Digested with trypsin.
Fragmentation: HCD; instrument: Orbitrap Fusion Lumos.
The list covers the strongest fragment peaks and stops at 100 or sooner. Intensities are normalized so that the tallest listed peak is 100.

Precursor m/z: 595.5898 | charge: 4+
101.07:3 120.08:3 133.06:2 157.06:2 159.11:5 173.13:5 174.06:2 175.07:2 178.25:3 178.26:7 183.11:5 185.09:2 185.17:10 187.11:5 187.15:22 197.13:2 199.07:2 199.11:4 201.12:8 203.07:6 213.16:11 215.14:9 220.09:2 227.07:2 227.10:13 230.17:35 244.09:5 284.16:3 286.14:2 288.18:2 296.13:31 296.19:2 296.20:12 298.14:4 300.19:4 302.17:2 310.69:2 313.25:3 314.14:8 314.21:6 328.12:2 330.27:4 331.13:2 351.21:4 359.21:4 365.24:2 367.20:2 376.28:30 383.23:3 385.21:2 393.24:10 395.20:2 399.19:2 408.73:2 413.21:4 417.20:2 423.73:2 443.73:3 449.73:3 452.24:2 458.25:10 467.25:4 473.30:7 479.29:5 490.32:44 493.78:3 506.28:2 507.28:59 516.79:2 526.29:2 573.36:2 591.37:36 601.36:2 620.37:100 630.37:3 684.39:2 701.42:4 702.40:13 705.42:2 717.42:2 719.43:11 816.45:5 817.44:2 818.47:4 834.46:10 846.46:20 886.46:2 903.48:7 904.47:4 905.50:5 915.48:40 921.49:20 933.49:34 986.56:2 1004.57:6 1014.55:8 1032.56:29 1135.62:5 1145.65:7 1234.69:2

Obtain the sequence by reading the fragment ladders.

Precursor m/z 595.5898 at 4+ works out to 2378.330 Da neutral mass.

The y ladder begins at 19.018 (water plus a proton) and is read from the C-terminus:
y1 376.28: +357.26 = K(+229.16)
y2 490.32: +114.04 = N
y3 591.37: +101.05 = T
y4 719.43: +128.06 = Q
y5 834.46: +115.03 = D
y6 921.49: +87.03 = S
y8 1135.62: +214.13 = a gap that could be L/I + T
y9 1234.69: +99.07 = V
Delta (MH+ - last y): 1144.65 = an unread stretch

b-ion series, N-terminus onward, starting at 1.007 (a proton):
b1 393.24: +392.23 = Y with the terminal +229.16
b2 507.28: +114.04 = N
b3 620.37: +113.09 = L/I
b4 717.42: +97.05 = P
b5 846.46: +129.04 = E
b6 933.49: +87.03 = S
b7 1032.56: +99.07 = V
b8 1145.65: +113.09 = L/I

From these steps alone: [TMT6plex]-YNLPESVLV<gap 214.13>SDQTNK[TMT6plex]. Read L as L or I.

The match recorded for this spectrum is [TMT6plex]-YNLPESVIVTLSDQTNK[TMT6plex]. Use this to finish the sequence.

The gap of 214.13 is TL, calculated 214.132.
The peptide's calculated mass is 2378.310 Da.

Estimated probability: 99%
Peak annotations:
101.07  imm. Q
159.11  int SV-CO
173.13  int VT-CO
175.07  int SD-CO
183.11  int VT-H2O
185.17  int VI-CO
187.11  int SV
187.15  int TL-CO
197.13  int TL-H2O
199.11  int PE-CO
201.12  int VT
203.07  int SD
213.16  int VI
215.14  int TL
227.10  int PE
230.17  tag ion
244.09  int DQ
284.16  int TLS-H2O
296.13  int PES-H2O
296.19  y3^2+
296.20  int IVT-H2O
300.19  int SVI
302.17  int TLS
314.14  int PES
314.21  int IVT
331.13  int SDQ
351.21  y4-H2O^2+
365.24  a1
376.28  y1
393.24  b1
408.73  y5-H2O^2+
413.21  int PESV
417.20  int TLSD
452.24  y6-H2O^2+
473.30  y2-NH3
479.29  a2
490.32  y2
507.28  b2
526.29  int PESVI
573.36  y3-H2O
591.37  y3
620.37  b3
701.42  y4-H2O
702.40  y4-NH3
717.42  b4
719.43  y4
816.45  y5-H2O
817.44  y5-NH3
818.47  a5
834.46  y5
846.46  b5
903.48  y6-H2O
904.47  y6-NH3
905.50  a6
915.48  b6-H2O
921.49  y6
933.49  b6
1004.57  a7
1014.55  b7-H2O
1032.56  b7
1135.62  y8
1145.65  b8
1234.69  y9